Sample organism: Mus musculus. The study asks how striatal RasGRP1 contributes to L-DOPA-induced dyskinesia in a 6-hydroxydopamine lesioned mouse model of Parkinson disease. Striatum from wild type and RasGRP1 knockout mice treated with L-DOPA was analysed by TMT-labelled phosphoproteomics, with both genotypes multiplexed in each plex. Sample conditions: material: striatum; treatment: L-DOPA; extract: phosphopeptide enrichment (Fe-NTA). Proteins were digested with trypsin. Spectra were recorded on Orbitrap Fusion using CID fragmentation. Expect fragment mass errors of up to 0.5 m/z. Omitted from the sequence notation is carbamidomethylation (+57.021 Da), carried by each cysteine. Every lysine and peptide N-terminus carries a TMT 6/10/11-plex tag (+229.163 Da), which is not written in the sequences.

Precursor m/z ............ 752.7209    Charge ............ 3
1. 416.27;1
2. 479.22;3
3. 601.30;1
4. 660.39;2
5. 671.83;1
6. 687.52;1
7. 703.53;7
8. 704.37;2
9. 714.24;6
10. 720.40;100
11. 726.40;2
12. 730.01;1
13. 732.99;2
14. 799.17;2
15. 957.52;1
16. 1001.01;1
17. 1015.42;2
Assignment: ADEDKS(ph)DAEGKPAR [0.90]
Modifications: phosphorylation on S6; Chemical formula: C83[13C]12H158N22[15N]3O35P; Calculated mass: 2255.1403 Da; Error: +0.2 ppm; Matched intensity: 76%; Cleavages seen: 1 of 13; Protein: Transcription elongation factor A protein-like 5 (Tceal5, Q8CCT4); Position in protein: 30-43; Observed mass: 2255.141 Da; Residues the ladder does not order: A1-D7, A8-R14
Explained peaks: y7++ 479.22 | prec-H3PO4+++ 720.40